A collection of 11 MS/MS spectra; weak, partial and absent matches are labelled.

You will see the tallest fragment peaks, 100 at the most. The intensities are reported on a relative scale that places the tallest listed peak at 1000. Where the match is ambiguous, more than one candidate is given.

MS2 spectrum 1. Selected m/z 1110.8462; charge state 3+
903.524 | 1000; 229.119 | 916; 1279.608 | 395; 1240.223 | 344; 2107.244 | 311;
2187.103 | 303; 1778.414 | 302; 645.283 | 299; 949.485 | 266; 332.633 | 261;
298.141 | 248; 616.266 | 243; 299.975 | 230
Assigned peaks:
y9: 903.52
b2 +DL: 229.12
b7: 645.28
b3-H2O: 298.14
Peptide: DLSSGNAEC(+57.02)GMC(+57.02)ETVFRVEGLDGVKITASLD (low)

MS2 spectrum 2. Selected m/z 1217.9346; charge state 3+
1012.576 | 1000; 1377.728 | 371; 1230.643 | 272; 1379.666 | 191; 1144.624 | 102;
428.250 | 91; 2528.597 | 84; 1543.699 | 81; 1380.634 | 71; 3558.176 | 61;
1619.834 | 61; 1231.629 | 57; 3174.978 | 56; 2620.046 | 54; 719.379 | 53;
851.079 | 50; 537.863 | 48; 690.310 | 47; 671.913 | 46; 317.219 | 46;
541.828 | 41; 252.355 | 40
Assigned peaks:
y3 +GLK: 317.22
y11: 1012.58
y13 +SM: 1230.64
y14 +F: 1377.73
y16 +EL: 1619.83
b4: 428.25
b6 +QY: 719.38
b12^2: 690.31
Peptide: KALDQYSDTLEDYKSFQELFSMPANTAAGLGLK (high)

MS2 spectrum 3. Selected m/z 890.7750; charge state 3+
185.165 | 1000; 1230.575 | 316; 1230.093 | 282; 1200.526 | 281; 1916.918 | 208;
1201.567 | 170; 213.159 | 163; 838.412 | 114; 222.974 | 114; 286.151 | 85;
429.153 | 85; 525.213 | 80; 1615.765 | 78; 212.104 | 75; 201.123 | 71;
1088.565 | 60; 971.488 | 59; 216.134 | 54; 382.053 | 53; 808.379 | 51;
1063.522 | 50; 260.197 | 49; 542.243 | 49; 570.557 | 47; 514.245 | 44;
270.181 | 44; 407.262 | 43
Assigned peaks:
y2 +LK: 260.20
y3 +F: 407.26
y8: 971.49
y10 +DN: 1200.53
y14: 1615.77
y14^2: 808.38
y17 +GIM: 1916.92
b2 +VI: 213.16
b3 +G: 270.18
a2: 185.17
SL internal: 201.12
PN internal: 212.10
SK internal: 216.13
GPNC(+57.02) internal: 429.15
Peptide: VIGPNC(+57.02)LGIMSLSKDNMMNSTFLK (high)

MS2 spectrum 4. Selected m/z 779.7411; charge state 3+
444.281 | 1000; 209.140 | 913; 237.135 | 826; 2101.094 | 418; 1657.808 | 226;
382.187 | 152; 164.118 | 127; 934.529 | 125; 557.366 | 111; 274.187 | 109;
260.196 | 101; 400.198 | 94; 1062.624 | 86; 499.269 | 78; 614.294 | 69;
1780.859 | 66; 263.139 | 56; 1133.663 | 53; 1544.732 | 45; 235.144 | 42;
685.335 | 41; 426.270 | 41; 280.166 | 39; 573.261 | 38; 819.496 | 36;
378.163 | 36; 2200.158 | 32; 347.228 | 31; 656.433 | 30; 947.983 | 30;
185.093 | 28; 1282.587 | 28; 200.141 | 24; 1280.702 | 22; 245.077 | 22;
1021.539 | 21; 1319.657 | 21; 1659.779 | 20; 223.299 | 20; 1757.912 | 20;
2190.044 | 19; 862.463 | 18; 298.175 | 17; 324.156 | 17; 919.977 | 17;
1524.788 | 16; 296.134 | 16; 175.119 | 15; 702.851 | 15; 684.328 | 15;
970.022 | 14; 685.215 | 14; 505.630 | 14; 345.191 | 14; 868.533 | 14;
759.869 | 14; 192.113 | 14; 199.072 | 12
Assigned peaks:
y2 +IK: 260.20
y3 +S: 347.23
y4 +P: 444.28
y5 +I: 557.37
y6 +V: 656.43
y7 +Y: 819.50
y8 +D: 934.53
y9 +K: 1062.62
y10 +A: 1133.66
y11 +F: 1280.70
y13 +DE: 1524.79
y15^2 +AK: 862.46
y16^2 +D: 919.98
y18 +YV: 2101.09
y19 +V: 2200.16
b2 +HV: 237.14
b3 +Y: 400.20
b4 +V: 499.27
b5 +D: 614.29
b6 +A: 685.34
b13^2: 759.87
b15 +YV: 1780.86
y4-H2O: 426.27
b3-H2O: 382.19
a2: 209.14
PS internal: 185.09
AK internal: 200.14
VY-CO internal: 235.14
DE internal: 245.08
VY internal: 263.14
IPS-H2O internal: 280.17
IPS internal: 298.18
YVD internal: 378.16
Peptide: HVYVDAKDEFAKDYVIPSIK (very high)

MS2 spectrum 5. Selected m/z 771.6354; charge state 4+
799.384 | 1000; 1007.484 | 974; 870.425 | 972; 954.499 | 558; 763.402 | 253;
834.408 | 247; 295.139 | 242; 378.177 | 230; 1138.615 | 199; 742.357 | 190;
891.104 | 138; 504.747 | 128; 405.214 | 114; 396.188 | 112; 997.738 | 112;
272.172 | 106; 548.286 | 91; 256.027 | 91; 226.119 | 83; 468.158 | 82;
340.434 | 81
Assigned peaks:
y2 +PR: 272.17
y4 +EF: 548.29
y6 +HG: 742.36
y7 +G: 799.38
y8 +A: 870.43
y9 +H: 1007.48
b3 +AGP: 226.12
b4-H2O: 295.14
b5-H2O: 396.19
Peptide: AGPSTGLPTRHEQGDLQFAIHAGHGEFPR (high)

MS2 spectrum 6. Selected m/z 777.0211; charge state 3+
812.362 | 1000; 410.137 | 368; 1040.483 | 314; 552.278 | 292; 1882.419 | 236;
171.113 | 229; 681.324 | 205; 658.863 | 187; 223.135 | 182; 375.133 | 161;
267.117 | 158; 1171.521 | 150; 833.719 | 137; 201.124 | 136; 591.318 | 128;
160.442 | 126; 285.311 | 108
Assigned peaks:
y4: 552.28
y5 +E: 681.32
y6 +M: 812.36
y8 +DI: 1040.48
y9 +M: 1171.52
b2 +AV: 171.11
MEN internal: 375.13
YMD internal: 410.14
Peptide: AVNDATFYIYMDIMENYQK (high)

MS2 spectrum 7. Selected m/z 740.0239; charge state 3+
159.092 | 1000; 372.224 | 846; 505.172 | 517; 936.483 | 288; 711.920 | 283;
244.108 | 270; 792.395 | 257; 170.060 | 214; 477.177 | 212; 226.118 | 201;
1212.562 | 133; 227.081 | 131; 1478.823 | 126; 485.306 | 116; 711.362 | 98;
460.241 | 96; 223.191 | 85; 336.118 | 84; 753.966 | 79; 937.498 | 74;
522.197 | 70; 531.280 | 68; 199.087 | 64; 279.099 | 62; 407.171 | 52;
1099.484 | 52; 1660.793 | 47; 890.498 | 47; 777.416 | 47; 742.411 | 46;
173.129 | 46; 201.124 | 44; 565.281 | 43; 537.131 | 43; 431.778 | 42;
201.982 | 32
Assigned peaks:
y3 +PQK: 372.22
y4 +L: 485.31
y6 +QE: 742.41
y8 +GH: 936.48
y14^2: 792.40
b2 +WG: 244.11
b3 +Y: 407.17
b4 +D: 522.20
y8-NH3^2: 460.24
PQ internal: 226.12
YD internal: 279.10
GYD internal: 336.12
Imm-W: 159.09
Peptide: WGYDLYGAEQVGHQELPQK (high)

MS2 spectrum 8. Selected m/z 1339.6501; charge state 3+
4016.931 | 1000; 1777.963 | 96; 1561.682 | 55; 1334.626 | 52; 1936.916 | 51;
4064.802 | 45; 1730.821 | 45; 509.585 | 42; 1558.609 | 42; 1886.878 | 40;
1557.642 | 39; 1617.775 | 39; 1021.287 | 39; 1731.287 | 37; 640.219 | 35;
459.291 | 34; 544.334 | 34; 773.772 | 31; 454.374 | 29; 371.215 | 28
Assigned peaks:
y4: 459.29
y16: 1777.96
b12: 1557.64
prec: 4016.93
Peptide: EYDC(+57.02)NDRTIWGFQTGPLWGGFAQYTRLPEVNVVK (low)

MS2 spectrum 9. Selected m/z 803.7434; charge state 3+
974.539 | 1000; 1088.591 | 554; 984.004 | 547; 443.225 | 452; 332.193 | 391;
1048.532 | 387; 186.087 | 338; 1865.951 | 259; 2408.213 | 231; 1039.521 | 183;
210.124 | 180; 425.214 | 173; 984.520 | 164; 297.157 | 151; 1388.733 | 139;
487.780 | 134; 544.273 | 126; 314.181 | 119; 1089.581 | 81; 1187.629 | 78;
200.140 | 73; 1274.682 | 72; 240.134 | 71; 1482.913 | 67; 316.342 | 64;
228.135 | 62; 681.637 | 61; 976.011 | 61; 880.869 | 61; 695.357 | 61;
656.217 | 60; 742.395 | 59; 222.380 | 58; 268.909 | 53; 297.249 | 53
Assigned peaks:
y3 +GQK: 332.19
y8: 974.54
y8^2: 487.78
y9 +N: 1088.59
y11 +SV: 1274.68
y12 +N: 1388.73
y17: 1865.95
y18^2 +T: 984.00
y19^2 +E: 1048.53
b2 +NA: 186.09
b3 +K: 314.18
b4 +E: 443.23
b5 +T: 544.27
b19^2: 1039.52
b3-NH3: 297.16
b4-H2O: 425.21
AK internal: 200.14
Peptide: NAKETGGYTVNSVNPFRIEGQK (high)

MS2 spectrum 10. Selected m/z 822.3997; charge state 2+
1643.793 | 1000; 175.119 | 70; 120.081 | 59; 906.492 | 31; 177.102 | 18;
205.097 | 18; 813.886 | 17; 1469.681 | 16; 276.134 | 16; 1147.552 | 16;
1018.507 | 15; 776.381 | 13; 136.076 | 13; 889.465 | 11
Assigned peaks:
y1 +R: 175.12
y7: 906.49
b2 +GF: 205.10
b12: 1469.68
y6-NH3: 776.38
y7-NH3: 889.47
y8-NH3: 1018.51
y9-NH3: 1147.55
a2: 177.10
prec-NH3^2: 813.89
prec: 1643.79
Imm-F: 120.08
Imm-Y: 136.08
Peptide: GFFQEEIRNNAYR (high)

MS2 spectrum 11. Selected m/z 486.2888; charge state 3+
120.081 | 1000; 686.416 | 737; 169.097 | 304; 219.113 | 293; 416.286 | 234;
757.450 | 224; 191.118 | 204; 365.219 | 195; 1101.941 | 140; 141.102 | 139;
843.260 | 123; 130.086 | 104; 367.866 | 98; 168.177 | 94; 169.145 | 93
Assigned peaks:
y4: 416.29
y7 +GNV: 686.42
y8 +A: 757.45
b2 +FA: 219.11
y1-NH3: 130.09
a2: 191.12
PA-CO internal: 141.10
PA internal: 169.10
Imm-F: 120.08
Peptide: FAVPALTAGNVGVLK (high)

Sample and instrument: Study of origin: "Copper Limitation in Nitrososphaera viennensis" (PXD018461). The analysed material came from Nitrososphaera viennensis EN76. Biomass filtered, bead-beating lysis, TRIzol protein extraction, methanol/acetone wash, in-solution Lys-C/trypsin digestion, desalting; 0.5 µg peptides on EASY-Spray C18, label-free DDA HCD on Q Exactive Plus. The peptides result from digestion with trypsin. Instrument: Q Exactive Plus. Processing: isotope clusters collapsed and converted to charge 1; other peaks left as measured.